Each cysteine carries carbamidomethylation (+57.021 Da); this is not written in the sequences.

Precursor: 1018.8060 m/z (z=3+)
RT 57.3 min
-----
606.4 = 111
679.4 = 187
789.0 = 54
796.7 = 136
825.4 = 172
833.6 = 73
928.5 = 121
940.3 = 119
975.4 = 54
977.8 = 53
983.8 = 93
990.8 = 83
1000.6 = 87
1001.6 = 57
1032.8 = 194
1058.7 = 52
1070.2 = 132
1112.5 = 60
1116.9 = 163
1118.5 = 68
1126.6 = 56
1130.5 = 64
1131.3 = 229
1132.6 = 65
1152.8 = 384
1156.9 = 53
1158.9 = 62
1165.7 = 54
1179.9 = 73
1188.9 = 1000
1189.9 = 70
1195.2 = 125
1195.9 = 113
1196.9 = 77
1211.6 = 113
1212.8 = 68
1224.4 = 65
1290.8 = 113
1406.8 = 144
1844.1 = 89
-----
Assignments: y10 928.5 | y13 +PGE 1211.6 | y13(2+) 606.4 | y17(2+) 796.7 | y18(2+) +G 825.4 | y25(2+) 1188.9 | y26(2+) +A 1224.4 | b8 679.4 | b15 1406.8 | b20 1844.1 | y21(2+) or b22-H2O(2+) 990.8
Matches:
1. GLP(ox)GPP(ox)GAP(ox)GPQGFQGPPGEPGEP(ox)GGSGPMGPR	30%

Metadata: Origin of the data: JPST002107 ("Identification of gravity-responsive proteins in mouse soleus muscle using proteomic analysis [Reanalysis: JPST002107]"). The analysed material came from Mus musculus. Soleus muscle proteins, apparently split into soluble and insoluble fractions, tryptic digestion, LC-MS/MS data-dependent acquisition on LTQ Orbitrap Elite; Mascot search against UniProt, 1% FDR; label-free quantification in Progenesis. Sample details: strain: C57BL/6J; material: soleus muscle; treatment: hindlimb unloading. Cleaved with trypsin. Tandem mass spectra were obtained on LTQ Orbitrap Elite. Fragments were measured at unit resolution, so match them within 0.5 m/z.